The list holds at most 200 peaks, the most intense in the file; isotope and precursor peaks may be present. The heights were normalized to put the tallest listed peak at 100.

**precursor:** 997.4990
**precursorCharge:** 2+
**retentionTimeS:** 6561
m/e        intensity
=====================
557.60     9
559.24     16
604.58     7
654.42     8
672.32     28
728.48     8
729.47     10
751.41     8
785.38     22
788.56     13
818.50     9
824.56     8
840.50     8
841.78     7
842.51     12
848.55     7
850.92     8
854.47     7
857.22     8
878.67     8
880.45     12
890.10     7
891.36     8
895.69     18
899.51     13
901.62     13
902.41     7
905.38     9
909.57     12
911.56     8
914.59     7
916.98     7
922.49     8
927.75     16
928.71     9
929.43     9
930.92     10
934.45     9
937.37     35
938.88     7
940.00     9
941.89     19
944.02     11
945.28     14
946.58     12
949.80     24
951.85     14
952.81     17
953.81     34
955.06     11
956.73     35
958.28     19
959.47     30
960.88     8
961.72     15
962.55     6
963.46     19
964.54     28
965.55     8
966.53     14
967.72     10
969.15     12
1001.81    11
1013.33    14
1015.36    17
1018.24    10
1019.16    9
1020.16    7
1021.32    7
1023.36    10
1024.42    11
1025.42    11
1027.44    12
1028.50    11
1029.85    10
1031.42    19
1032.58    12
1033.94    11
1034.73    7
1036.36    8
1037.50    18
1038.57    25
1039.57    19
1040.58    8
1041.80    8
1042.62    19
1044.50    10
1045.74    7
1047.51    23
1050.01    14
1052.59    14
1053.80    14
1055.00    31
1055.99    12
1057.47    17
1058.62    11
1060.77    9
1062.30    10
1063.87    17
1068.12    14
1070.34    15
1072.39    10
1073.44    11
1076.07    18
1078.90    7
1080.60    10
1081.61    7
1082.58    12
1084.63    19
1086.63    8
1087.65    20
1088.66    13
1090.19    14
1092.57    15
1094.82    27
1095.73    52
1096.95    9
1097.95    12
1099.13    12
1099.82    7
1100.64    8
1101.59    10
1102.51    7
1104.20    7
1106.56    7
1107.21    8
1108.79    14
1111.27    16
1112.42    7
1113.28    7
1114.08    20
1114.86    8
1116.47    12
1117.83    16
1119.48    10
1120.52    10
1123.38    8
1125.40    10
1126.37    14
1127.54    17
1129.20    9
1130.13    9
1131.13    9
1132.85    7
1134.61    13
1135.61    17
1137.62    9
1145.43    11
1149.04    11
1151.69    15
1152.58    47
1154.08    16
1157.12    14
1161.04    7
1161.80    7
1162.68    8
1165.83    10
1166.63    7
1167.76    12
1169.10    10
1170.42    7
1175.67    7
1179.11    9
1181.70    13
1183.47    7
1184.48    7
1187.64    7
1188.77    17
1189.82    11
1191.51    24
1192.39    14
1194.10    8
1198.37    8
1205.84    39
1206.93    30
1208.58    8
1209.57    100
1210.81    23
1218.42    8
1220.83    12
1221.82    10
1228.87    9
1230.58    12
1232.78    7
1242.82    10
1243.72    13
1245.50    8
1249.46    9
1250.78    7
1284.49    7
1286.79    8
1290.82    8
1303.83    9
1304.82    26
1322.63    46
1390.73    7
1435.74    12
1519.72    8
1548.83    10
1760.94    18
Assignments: y7 751.41; y8 880.45; y9 937.37; y10 1038.57; y11 1095.73; y12 1152.58; y13 1209.57; y14 1322.63; y15 1435.74; y16 1548.83; b5 559.24; b6 672.32; b7 785.38; b8 842.51; b9 899.51; b10 956.73; b11 1057.47; b13 1243.72; b14 1390.73; b15 1519.72; b18 1760.94; b6-H2O 654.42; b11 iso1 1058.62
Best match: DC[Carbamidomethyl]AVLIIGGGTGEFEAGISK
Posterior probability: 0.99
Modifications: carbamidomethylation on C2 | Molecular formula: C86H140N22O30S | Precursor error: +0.4 ppm | Bonds covered: 13 of 19 | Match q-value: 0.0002

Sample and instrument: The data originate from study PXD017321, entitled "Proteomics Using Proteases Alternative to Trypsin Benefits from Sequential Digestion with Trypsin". The material is from Schizosaccharomyces pombe OY26. Instrument: LTQ Orbitrap Elite (fragmentation by CID). Fragment tolerance: 0.5 m/z.